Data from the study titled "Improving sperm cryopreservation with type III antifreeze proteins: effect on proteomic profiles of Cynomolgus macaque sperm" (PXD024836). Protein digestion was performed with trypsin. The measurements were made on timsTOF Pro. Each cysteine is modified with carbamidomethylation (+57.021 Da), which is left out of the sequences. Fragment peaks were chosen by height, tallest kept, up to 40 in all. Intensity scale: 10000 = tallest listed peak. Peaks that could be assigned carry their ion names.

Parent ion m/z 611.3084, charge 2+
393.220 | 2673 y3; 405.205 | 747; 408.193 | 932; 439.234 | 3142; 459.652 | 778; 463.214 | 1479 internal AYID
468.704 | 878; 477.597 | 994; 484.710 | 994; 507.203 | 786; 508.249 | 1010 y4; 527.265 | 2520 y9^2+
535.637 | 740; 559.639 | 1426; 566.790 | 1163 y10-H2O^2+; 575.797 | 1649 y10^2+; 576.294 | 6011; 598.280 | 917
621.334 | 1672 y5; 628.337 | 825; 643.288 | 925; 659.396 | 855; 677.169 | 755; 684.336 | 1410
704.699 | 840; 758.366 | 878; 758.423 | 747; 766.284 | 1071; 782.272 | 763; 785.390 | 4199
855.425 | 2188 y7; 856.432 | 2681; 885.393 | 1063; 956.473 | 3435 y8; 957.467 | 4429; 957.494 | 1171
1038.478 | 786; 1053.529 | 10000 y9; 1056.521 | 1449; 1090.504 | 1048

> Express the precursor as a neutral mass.
1220.602 Da, calculated as (m/z − 1.00728) × 2.

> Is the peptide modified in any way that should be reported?
No reportable modification.

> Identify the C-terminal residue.
Residue: arginine (R).

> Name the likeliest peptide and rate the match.
- APPTAYIDFAR 0.99